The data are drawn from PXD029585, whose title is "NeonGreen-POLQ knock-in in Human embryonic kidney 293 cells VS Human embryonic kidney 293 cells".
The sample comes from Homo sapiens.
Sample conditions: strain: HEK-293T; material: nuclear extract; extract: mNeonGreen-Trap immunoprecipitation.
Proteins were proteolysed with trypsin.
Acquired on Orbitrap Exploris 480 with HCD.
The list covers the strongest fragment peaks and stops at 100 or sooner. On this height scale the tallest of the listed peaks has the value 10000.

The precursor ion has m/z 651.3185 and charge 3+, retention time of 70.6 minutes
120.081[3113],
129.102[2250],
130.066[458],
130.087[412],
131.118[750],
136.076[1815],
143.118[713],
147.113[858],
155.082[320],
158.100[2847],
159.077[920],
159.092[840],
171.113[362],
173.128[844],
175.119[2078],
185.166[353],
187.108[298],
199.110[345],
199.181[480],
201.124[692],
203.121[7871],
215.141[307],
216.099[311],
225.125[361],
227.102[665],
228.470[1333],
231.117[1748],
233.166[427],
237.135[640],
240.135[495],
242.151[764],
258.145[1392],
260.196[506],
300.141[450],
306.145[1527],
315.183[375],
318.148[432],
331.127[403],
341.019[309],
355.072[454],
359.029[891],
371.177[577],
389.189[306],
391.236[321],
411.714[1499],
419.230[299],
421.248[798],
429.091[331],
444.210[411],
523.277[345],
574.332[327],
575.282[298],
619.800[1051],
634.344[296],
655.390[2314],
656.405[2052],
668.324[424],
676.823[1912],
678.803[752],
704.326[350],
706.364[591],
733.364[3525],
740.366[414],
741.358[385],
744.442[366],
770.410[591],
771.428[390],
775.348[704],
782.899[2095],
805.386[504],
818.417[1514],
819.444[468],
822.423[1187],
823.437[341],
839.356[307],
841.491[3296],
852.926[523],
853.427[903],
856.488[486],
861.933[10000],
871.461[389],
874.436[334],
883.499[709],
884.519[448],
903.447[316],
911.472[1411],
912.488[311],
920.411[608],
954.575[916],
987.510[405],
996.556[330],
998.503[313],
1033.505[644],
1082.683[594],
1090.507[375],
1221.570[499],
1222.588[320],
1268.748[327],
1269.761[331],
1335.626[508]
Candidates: unidentified
Neutral mass: 1950.934 Da